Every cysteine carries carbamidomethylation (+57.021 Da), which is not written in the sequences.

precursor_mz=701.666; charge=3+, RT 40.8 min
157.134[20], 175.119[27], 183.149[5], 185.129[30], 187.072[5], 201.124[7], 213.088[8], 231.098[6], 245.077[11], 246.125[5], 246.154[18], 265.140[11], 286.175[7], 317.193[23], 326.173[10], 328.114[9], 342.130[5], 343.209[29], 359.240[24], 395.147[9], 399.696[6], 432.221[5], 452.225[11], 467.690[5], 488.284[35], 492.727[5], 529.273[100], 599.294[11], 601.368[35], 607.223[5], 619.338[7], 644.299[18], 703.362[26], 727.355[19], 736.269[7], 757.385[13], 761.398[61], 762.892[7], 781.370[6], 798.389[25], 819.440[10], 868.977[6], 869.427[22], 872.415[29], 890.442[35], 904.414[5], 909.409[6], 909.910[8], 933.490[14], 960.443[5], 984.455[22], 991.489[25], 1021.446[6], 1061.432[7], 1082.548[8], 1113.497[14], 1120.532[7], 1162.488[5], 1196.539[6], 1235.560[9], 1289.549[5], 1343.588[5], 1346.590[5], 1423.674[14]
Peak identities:
y(1) +R	175.119
y(2) +A	246.154
y(3) +A	317.193
y(4) +D	432.221
y(5) +P	529.273
y(5)^2	265.140
y(6) +D	644.299
y(7) +I	757.385
y(8) +D	872.415
y(10) +PL	1082.548
y(13) +PDE	1423.674
y(16)^2 +PCH	909.409
b(2) +LA	185.129
b(3) +T	286.175
b(9)	1021.446
a(2)	157.134
internal-PLD	326.173
internal-DPD	328.114
internal-PDE	342.130
internal-PCH	395.147
internal-PCHPDE	736.269
y(16)^2 isotope	909.910
Assignment: LATPCHPDEPLDIDPDAAR
Chance of being right: 0.99
Elemental formula: C89H139N25O32S; Calculated mass: 2101.9739 Da; Bond coverage: 12 of 18; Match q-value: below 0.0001; From protein: Uncharacterized protein (FRAAL3575, Q0RJU2); Residues: 149-167; Observed mass: 2101.976 Da; Order taken from the database: L1-A2, P4-H6, P7-E9, P10-L11
Probable second peptide in the scan: SGVAHFQAADETECLELAR/3 at m/z 702.00, with y(3) 359.240, b(5) 452.225, y(4) 488.284, b(6) 599.294, y(5) 601.368, b(7) 727.355, y(6) 761.398, b(8) 798.389, b(9) 869.427, y(7) 890.442, b(10) 984.455, y(8) 991.489, b(11) 1113.497, y(9) 1120.532, y(10) 1235.560, b(13) 1343.588

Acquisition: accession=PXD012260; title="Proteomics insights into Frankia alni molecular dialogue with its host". Biological source: Frankia alni ACN14a. Experimental condition: strain: ACN14a. The proteins underwent trypsin digestion. Note that the instrument was Q Exactive.